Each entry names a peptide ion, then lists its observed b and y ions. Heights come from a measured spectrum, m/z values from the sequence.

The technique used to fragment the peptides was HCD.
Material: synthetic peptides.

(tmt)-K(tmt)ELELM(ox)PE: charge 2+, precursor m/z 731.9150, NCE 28
1218.717 : 11 "b(6)"
1071.681 : 7 "b(5)"
958.597 : 5 "b(4)"
829.555 : 2 "b(3)"
716.471 : 2 "b(2)"
658.388 : 2 "b(7)++"
609.862 : 100 "b(6)++"
587.428 : 2 "b(1)"
536.344 : 27 "b(5)++"
479.802 : 11 "b(4)++"
392.149 : 7 "y(3)"
245.113 : 56 "y(2)"

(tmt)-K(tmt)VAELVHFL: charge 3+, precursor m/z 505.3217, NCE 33
1098.729 : 4 "b(6)"
999.660 : 2 "b(5)"
618.397 : 15 "b(7)++"
549.868 : 100 "b(6)++"
500.334 : 45 "b(5)++"
443.792 : 12 "b(4)++"
416.229 : 5 "y(3)"
279.170 : 11 "y(2)"

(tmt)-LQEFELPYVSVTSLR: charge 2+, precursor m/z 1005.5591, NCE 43
1667.864 : 2 "y(14)"
1539.805 : 4 "y(13)"
1410.763 : 13 "y(12)"
1263.694 : 7 "y(11)"
1249.667 : 6 "b(8)"
1134.652 : 19 "y(10)"
1086.603 : 4 "b(7)"
1021.568 : 30 "y(9)"
989.551 : 49 "b(6)"
924.515 : 4 "y(8)"
876.466 : 100 "b(5)"
761.452 : 3 "y(7)"
747.424 : 34 "b(4)"
662.383 : 12 "y(6)"
600.355 : 62 "b(3)"
575.351 : 7 "y(5)"
476.283 : 10 "y(4)"
471.313 : 48 "b(2)"
375.235 : 9 "y(3)"
343.254 : 72 "b(1)"
288.203 : 11 "y(2)"
175.119 : 56 "y(1)"

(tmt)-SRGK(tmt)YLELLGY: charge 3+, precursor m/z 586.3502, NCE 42
1292.773 : 2 "b(7)"
788.485 : 2 "b(10)++"
759.974 : 3 "b(9)++"
703.432 : 20 "b(8)++"
646.890 : 100 "b(7)++"
582.369 : 15 "b(6)++"
530.325 : 1 "b(3)"
525.827 : 7 "b(5)++"
473.303 : 2 "b(2)"
444.295 : 1 "b(4)++"
239.103 : 16 "y(2)"
237.155 : 1 "b(2)++"
182.081 : 30 "y(1)"

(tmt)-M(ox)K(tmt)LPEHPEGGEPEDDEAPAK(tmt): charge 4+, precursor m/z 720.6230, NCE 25
1210.702 : 1 "b(6)"
1168.559 : 27 "b(17)++"
1133.041 : 11 "b(16)++"
1068.520 : 7 "b(15)++"
1011.006 : 5 "b(14)++"
974.499 : 1 "y(7)"
953.493 : 5 "b(13)++"
859.472 : 1 "y(6)"
840.445 : 26 "b(11)++"
835.391 : 1 "y(14)++"
779.375 : 51 "b(17)+++"
775.924 : 1 "b(10)++"
755.696 : 73 "b(16)+++"
744.445 : 2 "y(5)"
718.902 : 3 "b(8)++"
712.682 : 30 "b(15)+++"
674.340 : 9 "b(14)+++"
635.998 : 6 "b(13)+++"
615.403 : 12 "y(4)"
605.855 : 9 "b(6)++"
600.801 : 4 "y(9)++"
592.983 : 2 "b(12)+++"
560.632 : 4 "b(11)+++"
544.366 : 100 "y(3)"
537.325 : 1 "b(5)++"
447.313 : 12 "y(2)"
376.276 : 10 "y(1)"
308.205 : 9 "y(4)++"
272.686 : 66 "y(3)++"

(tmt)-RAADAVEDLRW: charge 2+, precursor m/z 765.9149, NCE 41
1145.559 : 6 "y(10)"
1057.548 : 70 "b(8)"
942.521 : 18 "b(7)"
888.457 : 29 "y(7)"
817.420 : 5 "y(6)"
813.478 : 8 "b(6)"
714.410 : 10 "b(5)"
663.870 : 5 "b(10)++"
643.372 : 70 "b(4)"
589.309 : 8 "y(4)"
529.277 : 38 "b(8)++"
528.346 : 6 "b(3)"
474.282 : 100 "y(3)"
471.764 : 7 "b(7)++"
457.308 : 5 "b(2)"
407.243 : 7 "b(6)++"
386.271 : 22 "b(1)"
361.198 : 8 "y(2)"
357.708 : 5 "b(5)++"
205.097 : 11 "y(1)"

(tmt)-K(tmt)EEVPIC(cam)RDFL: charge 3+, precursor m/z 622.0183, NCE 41
1277.620 : 4 "y(10)"
1148.577 : 3 "y(9)"
1019.534 : 7 "y(8)"
944.582 : 6 "b(4)"
920.466 : 27 "y(7)"
845.513 : 11 "b(3)"
823.413 : 5 "y(6)"
716.471 : 3 "b(2)"
710.329 : 9 "y(5)"
657.878 : 2 "b(7)++"
587.428 : 6 "b(1)"
577.863 : 12 "b(6)++"
550.298 : 4 "y(4)"
521.321 : 24 "b(5)++"
472.794 : 58 "b(4)++"
460.737 : 1 "y(7)++"
423.260 : 100 "b(3)++"
358.739 : 37 "b(2)++"
294.218 : 10 "b(1)++"
279.170 : 3 "y(2)"
132.102 : 3 "y(1)"

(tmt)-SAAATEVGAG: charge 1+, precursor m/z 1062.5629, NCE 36
916.494 : 6 "b(8)"
859.472 : 9 "b(7)"
760.404 : 55 "b(6)"
631.361 : 42 "b(5)"
530.314 : 79 "b(4)"
459.276 : 100 "b(3)"
388.239 : 70 "b(2)"
317.202 : 43 "b(1)"

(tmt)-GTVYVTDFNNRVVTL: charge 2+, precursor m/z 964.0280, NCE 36
1640.864 : 3 "y(14)"
1539.817 : 8 "y(13)"
1440.748 : 15 "y(12)"
1340.668 : 5 "b(10)"
1277.685 : 13 "y(11)"
1226.625 : 8 "b(9)"
1178.616 : 21 "y(10)"
1112.583 : 10 "b(8)"
1077.569 : 13 "y(9)"
965.514 : 77 "b(7)"
962.542 : 92 "y(8)"
898.481 : 5 "b(14)++"
850.487 : 31 "b(6)"
847.957 : 10 "b(13)++"
815.473 : 8 "y(7)"
798.423 : 15 "b(12)++"
749.440 : 67 "b(5)"
748.888 : 26 "b(11)++"
701.430 : 8 "y(6)"
650.371 : 100 "b(4)"
587.388 : 8 "y(5)"
487.308 : 100 "b(3)"
388.239 : 92 "b(2)"
287.192 : 38 "b(1)"
233.150 : 13 "y(2)"
132.102 : 3 "y(1)"

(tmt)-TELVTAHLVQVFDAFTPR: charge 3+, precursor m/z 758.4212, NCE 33
1292.700 : 8 "y(11)"
1179.616 : 25 "y(10)"
1094.641 : 1 "b(8)"
1080.547 : 25 "y(9)"
1001.546 : 1 "b(16)++"
981.557 : 4 "b(7)"
952.489 : 17 "y(8)"
877.488 : 2 "b(14)++"
853.420 : 23 "y(7)"
844.498 : 40 "b(6)"
841.969 : 6 "b(13)++"
784.456 : 2 "b(12)++"
773.461 : 10 "b(5)"
715.383 : 5 "y(12)++"
710.922 : 12 "b(11)++"
706.352 : 7 "y(6)"
672.413 : 7 "b(4)"
661.388 : 30 "b(10)++"
597.358 : 33 "b(9)++"
591.325 : 20 "y(5)"
573.345 : 5 "b(3)"
547.824 : 61 "b(8)++"
520.288 : 3 "y(4)"
491.282 : 100 "b(7)++"
460.260 : 2 "b(2)"
373.219 : 3 "y(3)"
272.172 : 5 "y(2)"
175.119 : 1 "y(1)"

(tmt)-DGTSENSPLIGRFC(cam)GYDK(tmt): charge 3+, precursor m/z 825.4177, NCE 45
1231.609 : 4 "y(8)"
1130.553 : 14 "b(9)"
1065.528 : 3 "y(17)++"
1018.487 : 13 "y(6)"
1017.469 : 6 "b(8)"
920.416 : 44 "b(7)"
871.418 : 13 "y(5)"
833.384 : 47 "b(6)"
719.341 : 44 "b(5)"
711.387 : 17 "y(4)"
654.366 : 7 "y(3)"
616.308 : 2 "y(8)++"
590.298 : 29 "b(4)"
503.266 : 27 "b(3)"
491.303 : 20 "y(2)"
402.219 : 15 "b(2)"
376.276 : 100 "y(1)"
345.197 : 49 "b(1)"

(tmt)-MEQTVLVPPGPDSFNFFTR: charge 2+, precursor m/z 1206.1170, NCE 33
1692.874 : 1 "y(15)"
1593.806 : 7 "y(14)"
1480.722 : 8 "y(13)"
1381.654 : 100 "y(12)"
1284.601 : 9 "y(11)"
1187.548 : 9 "y(10)"
1130.526 : 2 "y(9)"
1030.580 : 85 "b(7)"
931.512 : 74 "b(6)"
918.447 : 24 "y(7)"
818.428 : 37 "b(5)"
719.360 : 19 "b(4)"
691.330 : 6 "y(12)++"
684.346 : 2 "y(5)"
642.804 : 1 "y(11)++"
618.312 : 11 "b(3)"
570.303 : 1 "y(4)"
490.253 : 11 "b(2)"
361.211 : 5 "b(1)"
175.119 : 3 "y(1)"

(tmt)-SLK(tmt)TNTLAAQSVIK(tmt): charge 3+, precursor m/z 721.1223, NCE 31
1002.635 : 27 "b(5)"
945.593 : 18 "y(7)"
874.556 : 27 "y(6)"
837.004 : 18 "b(12)++"
803.519 : 27 "y(5)"
787.469 : 36 "b(11)++"
743.953 : 73 "b(10)++"
679.924 : 73 "b(9)++"
675.460 : 64 "y(4)"
644.405 : 100 "b(8)++"
608.887 : 73 "b(7)++"
588.428 : 27 "y(3)"
552.345 : 45 "b(6)++"
501.821 : 18 "b(5)++"
489.360 : 64 "y(2)"
376.276 : 55 "y(1)"